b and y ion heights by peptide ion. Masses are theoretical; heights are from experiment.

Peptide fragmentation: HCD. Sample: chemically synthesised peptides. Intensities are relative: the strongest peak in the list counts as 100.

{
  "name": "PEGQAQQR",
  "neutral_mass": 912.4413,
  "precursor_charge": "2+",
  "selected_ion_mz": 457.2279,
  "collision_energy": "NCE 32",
  "mz": [175.119,227.103,284.124,303.178,412.183,431.236,502.273,630.332,687.353,816.396],
  "intensity": [10,21,7,5,3,7,19,8,100,83],
  "label": ["y(1)","b(2)","b(3)","y(2)","b(4)","y(3)","y(4)","y(5)","y(6)","y(7)"]
}

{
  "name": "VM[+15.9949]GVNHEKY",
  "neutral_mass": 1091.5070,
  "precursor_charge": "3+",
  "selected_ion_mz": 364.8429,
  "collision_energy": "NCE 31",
  "mz": [182.081,247.111,288.642,304.133,310.176,345.664,395.198,403.201,423.709,439.219,456.224,497.227,576.278,654.303,690.321,789.389,846.410],
  "intensity": [100,15,11,23,38,19,19,4,32,13,11,19,19,4,28,9,13],
  "label": ["y(1)","b(2)","y(4)^2+","b(3)","y(2)","y(5)^2+","y(6)^2+","b(4)","y(7)^2+","y(3)","b(8)^2+","y(8)^2+","y(4)","b(6)","y(5)","y(6)","y(7)"]
}

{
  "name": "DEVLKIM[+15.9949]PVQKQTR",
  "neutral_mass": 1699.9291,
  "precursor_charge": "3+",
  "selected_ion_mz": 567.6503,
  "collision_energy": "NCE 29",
  "mz": [245.077,330.693,344.145,404.225,423.225,428.754,457.229,502.271,558.813,622.861,660.379,679.403,698.408,728.937,759.447,845.444,856.500,1003.535,1041.565],
  "intensity": [93,9,40,7,5,12,9,10,36,67,41,100,5,50,3,10,29,3,3],
  "label": ["b(2)","y(5)^2+","b(3)","y(3)","b(7)^2+","y(7)^2+","b(4)","y(8)^2+","y(9)^2+","y(10)^2+","y(5)","y(11)^2+","b(6)","y(12)^2+","y(6)","b(7)","y(7)","y(8)","b(9)"]
}

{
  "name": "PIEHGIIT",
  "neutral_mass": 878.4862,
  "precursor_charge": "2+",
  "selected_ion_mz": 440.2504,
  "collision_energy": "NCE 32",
  "mz": [120.066,211.144,233.150,239.126,267.637,324.179,340.187,477.246,534.267,647.351,760.435,782.441],
  "intensity": [30,4,16,9,25,13,6,8,100,64,4,1],
  "label": ["y(1)","b(2)","y(2)","b(4)^2+","b(5)^2+","b(6)^2+","b(3)","b(4)","b(5)","b(6)","b(7)","y(7)"]
}

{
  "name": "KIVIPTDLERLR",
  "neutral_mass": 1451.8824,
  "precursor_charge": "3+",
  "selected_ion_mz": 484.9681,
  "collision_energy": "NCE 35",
  "mz": [175.119,222.656,242.186,288.203,341.255,343.719,401.233,444.304,451.756,454.339,500.283,556.825,606.359,662.901,686.431,902.505,999.558],
  "intensity": [9,1,4,2,3,24,2,4,1,3,100,37,94,46,3,2,13],
  "label": ["y(1)","y(3)^2+","b(2)","y(2)","b(3)","y(5)^2+","y(6)^2+","y(3)","y(7)^2+","b(4)","y(8)^2+","y(9)^2+","y(10)^2+","y(11)^2+","y(5)","y(7)","y(8)"]
}

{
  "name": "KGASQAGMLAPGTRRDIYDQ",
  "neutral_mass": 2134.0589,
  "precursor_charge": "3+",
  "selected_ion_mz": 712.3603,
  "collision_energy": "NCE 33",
  "mz": [147.076,186.124,257.161,262.103,344.193,425.167,472.251,543.289,600.310,610.805,646.323,702.865,731.350,768.385,796.896,799.415,809.379,832.415,844.435,896.444,915.472,939.960,975.479,995.002,1003.989],
  "intensity": [41,16,19,16,8,5,5,5,8,11,11,8,14,11,41,8,3,57,5,22,5,43,24,8,100],
  "label": ["y(1)","b(2)","b(3)","y(2)","b(4)","y(3)","b(5)","b(6)","b(7)","y(10)^2+","y(11)^2+","y(12)^2+","b(8)","y(13)^2+","y(14)^2+","b(16)^2+","y(6)","y(15)^2+","b(9)","y(16)^2+","b(10)","y(17)^2+","y(18)^2+","b(19)^2+","y(19)^2+"]
}

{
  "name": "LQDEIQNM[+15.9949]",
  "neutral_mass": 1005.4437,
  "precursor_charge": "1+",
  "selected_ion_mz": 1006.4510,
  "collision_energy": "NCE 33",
  "mz": [166.053,242.150,280.096,357.177,408.155,486.219,521.239,599.304,727.362],
  "intensity": [22,73,59,52,32,100,5,24,7],
  "label": ["y(1)","b(2)","y(2)","b(3)","y(3)","b(4)","y(4)","b(5)","b(6)"]
}

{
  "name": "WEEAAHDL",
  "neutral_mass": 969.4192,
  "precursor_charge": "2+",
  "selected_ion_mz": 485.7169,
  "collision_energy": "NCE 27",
  "mz": [132.102,247.129,316.129,362.656,384.188,420.170,445.172,455.225,516.209,526.262,655.305,784.347],
  "intensity": [32,12,30,1,48,3,3,25,1,34,100,77],
  "label": ["y(1)","y(2)","b(2)","b(6)^2+","y(3)","b(7)^2+","b(3)","y(4)","b(4)","y(5)","y(6)","y(7)"]
}

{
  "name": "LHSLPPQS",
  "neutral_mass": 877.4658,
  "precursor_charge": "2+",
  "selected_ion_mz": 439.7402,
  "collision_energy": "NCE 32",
  "mz": [106.050,251.150,274.663,331.161,338.182,428.214,451.266,548.319,645.372],
  "intensity": [29,29,51,14,27,25,100,82,24],
  "label": ["y(1)","b(2)","b(5)^2+","y(3)","b(3)","y(4)","b(4)","b(5)","b(6)"]
}

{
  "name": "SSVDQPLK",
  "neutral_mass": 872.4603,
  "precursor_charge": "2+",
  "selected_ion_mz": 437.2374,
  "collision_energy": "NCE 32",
  "mz": [147.113,175.071,260.197,350.205,357.250,389.167,485.308,600.335,699.404,786.436],
  "intensity": [24,36,9,3,100,2,20,88,66,20],
  "label": ["y(1)","b(2)","y(2)","y(6)^2+","y(3)","b(4)","y(4)","y(5)","y(6)","y(7)"]
}

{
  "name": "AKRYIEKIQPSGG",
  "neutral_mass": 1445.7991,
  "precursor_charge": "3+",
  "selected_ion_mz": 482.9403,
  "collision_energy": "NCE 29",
  "mz": [133.061,200.139,220.093,316.698,317.146,356.240,381.219,445.266,501.808,519.304,565.838,614.364,624.341,632.388,657.880,686.383,688.388,761.430,815.426,889.525,1002.609,1130.668],
  "intensity": [100,3,19,10,62,5,7,15,28,4,97,18,9,7,71,24,5,20,8,8,4,4],
  "label": ["y(2)","b(2)","y(3)","b(5)^2+","y(4)","b(3)","b(6)^2+","b(7)^2+","b(8)^2+","b(4)","b(9)^2+","b(10)^2+","y(11)^2+","b(5)","b(11)^2+","y(7)","y(12)^2+","b(6)","y(8)","b(7)","b(8)","b(9)"]
}